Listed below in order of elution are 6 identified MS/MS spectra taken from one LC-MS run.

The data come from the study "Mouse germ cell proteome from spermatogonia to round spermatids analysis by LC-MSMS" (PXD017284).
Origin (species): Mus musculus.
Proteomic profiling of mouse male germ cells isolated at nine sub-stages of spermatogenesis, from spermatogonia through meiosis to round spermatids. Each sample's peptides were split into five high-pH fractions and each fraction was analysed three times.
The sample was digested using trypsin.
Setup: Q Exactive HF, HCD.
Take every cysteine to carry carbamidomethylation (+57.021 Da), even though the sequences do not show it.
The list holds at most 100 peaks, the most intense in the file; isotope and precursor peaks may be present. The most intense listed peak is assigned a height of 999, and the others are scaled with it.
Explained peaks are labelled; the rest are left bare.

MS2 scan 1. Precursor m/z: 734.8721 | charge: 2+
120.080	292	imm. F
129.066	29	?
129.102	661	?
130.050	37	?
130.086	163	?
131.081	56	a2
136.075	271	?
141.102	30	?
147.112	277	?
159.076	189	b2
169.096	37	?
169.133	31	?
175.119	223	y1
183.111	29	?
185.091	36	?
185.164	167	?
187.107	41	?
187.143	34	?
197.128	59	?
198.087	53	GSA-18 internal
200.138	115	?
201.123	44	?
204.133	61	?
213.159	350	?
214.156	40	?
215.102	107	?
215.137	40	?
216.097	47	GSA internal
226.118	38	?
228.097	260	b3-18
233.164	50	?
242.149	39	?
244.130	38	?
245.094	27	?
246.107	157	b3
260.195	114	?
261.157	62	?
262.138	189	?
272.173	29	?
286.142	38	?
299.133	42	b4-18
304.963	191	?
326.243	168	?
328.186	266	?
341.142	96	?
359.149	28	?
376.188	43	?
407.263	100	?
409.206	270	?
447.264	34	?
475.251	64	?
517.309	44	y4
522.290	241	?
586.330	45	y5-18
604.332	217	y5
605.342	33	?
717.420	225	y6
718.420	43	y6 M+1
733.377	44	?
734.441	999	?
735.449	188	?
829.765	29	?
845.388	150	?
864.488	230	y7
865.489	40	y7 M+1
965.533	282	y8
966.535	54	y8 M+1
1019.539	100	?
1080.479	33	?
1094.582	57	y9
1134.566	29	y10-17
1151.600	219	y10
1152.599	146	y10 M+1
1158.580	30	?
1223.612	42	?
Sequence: TGSAGETFLSTIQR at M+1 - 0.99

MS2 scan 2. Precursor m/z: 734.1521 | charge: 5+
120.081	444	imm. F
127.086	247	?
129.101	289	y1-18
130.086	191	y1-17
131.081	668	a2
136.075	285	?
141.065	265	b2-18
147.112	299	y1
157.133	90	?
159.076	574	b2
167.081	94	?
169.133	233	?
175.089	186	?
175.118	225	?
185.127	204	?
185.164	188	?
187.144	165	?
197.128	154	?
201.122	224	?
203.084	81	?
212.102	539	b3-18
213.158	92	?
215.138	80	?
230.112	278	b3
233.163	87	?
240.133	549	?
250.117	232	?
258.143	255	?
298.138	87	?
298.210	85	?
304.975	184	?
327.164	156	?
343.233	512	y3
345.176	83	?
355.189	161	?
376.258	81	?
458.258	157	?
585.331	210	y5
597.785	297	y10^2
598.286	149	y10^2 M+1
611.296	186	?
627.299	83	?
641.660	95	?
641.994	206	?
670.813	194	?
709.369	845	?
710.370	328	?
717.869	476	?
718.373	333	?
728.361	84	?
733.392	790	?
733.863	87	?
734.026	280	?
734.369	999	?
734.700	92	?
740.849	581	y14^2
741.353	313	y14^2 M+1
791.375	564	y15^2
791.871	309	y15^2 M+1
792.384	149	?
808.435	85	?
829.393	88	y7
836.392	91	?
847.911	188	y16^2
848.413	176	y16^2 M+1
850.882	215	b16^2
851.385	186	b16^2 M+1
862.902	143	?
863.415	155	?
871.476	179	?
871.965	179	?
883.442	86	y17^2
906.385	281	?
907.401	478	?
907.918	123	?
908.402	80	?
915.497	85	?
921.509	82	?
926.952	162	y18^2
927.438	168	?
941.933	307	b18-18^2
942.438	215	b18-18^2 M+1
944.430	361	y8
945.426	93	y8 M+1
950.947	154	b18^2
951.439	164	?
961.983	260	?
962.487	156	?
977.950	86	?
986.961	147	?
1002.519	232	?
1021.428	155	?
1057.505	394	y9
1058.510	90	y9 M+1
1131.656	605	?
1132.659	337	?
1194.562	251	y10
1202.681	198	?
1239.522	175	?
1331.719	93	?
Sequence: ASAMSSQLHSLTHFSDISALTGGTAHLDEDQNPVK at M+1 - 0.90

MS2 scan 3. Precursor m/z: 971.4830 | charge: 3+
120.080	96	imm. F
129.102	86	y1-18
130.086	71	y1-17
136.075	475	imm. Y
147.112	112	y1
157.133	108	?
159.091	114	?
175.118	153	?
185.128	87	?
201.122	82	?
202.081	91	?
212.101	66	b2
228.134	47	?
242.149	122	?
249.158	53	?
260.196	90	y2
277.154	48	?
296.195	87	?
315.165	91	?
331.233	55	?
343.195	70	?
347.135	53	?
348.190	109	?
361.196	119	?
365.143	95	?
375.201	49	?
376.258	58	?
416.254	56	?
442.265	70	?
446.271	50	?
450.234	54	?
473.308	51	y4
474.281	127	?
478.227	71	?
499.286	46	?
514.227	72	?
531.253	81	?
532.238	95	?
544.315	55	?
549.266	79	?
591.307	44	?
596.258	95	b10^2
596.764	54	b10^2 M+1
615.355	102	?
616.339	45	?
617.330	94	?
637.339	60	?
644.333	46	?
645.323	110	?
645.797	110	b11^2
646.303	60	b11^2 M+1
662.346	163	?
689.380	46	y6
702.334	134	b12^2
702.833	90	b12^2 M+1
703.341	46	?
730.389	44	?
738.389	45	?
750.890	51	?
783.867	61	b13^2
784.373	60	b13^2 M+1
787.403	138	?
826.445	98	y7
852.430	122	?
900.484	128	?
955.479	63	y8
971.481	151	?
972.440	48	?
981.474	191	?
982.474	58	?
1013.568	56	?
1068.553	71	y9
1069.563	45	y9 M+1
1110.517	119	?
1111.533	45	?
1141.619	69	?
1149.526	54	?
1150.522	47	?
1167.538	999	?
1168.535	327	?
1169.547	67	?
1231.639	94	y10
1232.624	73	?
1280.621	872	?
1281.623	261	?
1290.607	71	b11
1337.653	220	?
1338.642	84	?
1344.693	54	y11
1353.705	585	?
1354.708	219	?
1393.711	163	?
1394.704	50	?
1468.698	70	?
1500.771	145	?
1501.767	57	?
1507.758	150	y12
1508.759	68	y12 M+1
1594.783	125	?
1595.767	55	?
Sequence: NPTFNDHLHDVLYIYLEHTDNVLK at M+2 - 0.99

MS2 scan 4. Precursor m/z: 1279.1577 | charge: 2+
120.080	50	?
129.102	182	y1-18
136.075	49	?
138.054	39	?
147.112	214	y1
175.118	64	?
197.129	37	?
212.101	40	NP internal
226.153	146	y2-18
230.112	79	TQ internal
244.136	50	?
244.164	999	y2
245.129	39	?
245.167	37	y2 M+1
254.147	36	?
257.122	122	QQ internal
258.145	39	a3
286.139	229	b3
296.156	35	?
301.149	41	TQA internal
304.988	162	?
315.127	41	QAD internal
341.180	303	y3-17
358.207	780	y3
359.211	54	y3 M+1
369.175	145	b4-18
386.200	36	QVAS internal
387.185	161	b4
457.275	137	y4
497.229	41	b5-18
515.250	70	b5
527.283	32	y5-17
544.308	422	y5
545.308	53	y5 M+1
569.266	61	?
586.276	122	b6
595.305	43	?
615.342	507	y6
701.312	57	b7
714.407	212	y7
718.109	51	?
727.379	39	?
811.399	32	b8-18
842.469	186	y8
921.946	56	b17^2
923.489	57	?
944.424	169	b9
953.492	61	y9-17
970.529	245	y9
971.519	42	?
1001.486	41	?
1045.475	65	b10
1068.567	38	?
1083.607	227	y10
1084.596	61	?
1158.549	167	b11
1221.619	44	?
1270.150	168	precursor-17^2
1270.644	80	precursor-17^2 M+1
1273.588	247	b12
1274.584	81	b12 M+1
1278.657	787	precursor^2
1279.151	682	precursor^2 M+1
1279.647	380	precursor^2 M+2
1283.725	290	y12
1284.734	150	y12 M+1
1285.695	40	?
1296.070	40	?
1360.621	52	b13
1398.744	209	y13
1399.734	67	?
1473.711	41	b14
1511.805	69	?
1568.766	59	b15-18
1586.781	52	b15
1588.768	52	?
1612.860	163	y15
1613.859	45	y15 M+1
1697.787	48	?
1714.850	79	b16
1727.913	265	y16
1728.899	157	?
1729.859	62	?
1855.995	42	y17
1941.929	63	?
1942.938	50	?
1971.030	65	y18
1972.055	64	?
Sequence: DGLTQADKDTLDSLLQQVASVNPK at M+1 - 0.99

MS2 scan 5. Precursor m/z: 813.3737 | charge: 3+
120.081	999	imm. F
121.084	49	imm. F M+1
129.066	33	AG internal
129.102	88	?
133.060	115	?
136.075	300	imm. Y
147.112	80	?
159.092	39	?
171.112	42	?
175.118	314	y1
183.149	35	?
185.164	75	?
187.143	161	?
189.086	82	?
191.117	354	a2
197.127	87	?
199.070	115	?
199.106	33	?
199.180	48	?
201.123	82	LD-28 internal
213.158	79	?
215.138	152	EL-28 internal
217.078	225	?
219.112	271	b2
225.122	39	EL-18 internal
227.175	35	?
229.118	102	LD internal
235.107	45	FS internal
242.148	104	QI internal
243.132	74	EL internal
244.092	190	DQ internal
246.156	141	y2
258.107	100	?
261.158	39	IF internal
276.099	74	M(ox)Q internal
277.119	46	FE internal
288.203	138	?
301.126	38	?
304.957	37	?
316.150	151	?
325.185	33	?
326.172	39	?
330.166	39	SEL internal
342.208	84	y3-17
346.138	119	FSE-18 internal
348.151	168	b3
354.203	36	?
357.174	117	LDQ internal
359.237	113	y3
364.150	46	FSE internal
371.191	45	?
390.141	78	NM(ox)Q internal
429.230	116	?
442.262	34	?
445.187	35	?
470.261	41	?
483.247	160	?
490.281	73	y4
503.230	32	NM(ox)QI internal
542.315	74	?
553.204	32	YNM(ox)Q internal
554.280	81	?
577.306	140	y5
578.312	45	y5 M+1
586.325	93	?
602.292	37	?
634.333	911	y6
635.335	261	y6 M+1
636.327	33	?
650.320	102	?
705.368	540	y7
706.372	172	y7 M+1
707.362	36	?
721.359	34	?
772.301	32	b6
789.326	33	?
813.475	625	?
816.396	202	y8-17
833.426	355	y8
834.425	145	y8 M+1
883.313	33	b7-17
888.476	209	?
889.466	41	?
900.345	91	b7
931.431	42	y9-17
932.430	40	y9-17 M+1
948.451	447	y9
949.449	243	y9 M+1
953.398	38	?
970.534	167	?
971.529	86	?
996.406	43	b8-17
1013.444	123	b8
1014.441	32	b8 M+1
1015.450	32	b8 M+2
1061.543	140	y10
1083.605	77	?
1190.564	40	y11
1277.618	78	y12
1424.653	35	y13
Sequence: AFEYNM(ox)QIFSELDQAGSMLAR at M+1 - 0.99

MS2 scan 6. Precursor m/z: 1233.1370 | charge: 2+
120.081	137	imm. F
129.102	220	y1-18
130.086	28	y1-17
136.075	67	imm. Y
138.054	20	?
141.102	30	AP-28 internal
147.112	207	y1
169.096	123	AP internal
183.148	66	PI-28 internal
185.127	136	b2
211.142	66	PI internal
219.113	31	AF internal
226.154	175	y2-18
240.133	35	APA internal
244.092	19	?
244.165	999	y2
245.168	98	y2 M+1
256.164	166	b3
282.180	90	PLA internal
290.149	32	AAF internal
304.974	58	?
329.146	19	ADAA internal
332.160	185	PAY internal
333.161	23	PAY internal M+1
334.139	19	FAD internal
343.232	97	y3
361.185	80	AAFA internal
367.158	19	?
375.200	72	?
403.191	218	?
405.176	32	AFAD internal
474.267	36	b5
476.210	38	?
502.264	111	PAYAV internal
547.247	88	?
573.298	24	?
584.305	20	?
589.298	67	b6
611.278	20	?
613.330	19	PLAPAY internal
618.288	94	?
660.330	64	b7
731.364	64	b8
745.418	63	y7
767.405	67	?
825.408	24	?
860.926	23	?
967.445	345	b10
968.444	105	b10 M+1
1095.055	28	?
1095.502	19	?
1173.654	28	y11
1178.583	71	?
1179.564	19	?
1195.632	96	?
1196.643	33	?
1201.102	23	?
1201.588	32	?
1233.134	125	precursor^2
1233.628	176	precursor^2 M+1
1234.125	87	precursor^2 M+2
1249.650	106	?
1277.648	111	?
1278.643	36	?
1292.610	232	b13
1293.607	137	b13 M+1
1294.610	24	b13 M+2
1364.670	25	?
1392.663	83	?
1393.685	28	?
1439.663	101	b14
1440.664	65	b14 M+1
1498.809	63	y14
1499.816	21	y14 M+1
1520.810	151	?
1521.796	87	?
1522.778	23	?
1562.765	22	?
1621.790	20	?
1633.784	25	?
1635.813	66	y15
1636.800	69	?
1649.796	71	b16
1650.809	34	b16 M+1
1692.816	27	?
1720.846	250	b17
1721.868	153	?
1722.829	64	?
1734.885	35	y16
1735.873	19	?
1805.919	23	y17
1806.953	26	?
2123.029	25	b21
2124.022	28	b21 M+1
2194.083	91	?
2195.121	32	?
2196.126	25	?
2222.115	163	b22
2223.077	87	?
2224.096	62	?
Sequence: IAAFADAAVDPIDFPLAPAYAVPK and a sodium ion in place of a proton (+21.982 Da), position not fixed by the fragments - 0.90